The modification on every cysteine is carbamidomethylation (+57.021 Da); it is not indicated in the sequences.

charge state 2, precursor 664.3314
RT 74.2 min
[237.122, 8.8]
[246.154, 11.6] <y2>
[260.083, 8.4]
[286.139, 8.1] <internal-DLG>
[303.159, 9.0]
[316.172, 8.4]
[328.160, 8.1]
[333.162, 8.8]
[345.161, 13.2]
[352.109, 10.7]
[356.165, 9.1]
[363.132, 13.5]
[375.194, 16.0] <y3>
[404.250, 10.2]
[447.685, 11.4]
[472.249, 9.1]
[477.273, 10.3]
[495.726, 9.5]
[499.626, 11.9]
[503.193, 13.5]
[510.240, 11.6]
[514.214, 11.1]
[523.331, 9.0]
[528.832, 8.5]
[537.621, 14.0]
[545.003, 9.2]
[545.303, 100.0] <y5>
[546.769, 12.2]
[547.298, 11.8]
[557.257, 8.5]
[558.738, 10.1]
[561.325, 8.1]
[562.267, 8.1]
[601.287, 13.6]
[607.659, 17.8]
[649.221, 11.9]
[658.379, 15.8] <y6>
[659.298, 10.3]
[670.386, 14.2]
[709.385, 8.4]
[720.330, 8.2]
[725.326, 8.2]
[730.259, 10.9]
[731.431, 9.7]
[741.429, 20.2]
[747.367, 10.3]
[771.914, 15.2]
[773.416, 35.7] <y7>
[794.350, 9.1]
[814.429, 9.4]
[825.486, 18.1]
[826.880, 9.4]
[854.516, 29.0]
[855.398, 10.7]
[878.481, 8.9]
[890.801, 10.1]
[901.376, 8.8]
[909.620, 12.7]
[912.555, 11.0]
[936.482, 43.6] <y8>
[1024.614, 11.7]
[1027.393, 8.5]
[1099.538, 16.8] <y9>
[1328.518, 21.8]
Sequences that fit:
1. LDYYDLGIEAR: very high, 99%
PTMs: none | Formula: C60H90N14O20 | Calculated monoisotopic mass: 1326.6456 Da | Precursor error: +2.0 ppm | Share of listed intensity explained: 28% | Backbone bonds with an ion: 7 of 10 | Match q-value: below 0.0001 | From protein: Probable isocitrate dehydrogenase [NADP], mitochondrial (idp1, O14254) | Position in protein: 70-80 | Order not fixed by the main ion series: L1-D2, G7-I8, A10-R11

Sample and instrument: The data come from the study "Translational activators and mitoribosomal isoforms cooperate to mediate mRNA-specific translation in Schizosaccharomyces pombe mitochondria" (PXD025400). Material from Schizosaccharomyces pombe 927 was analysed. Experimental condition: material: mitochondria; extract: anti-cMyc immunoprecipitate. Cleavage enzyme: trypsin. Acquisition was done on timsTOF Pro.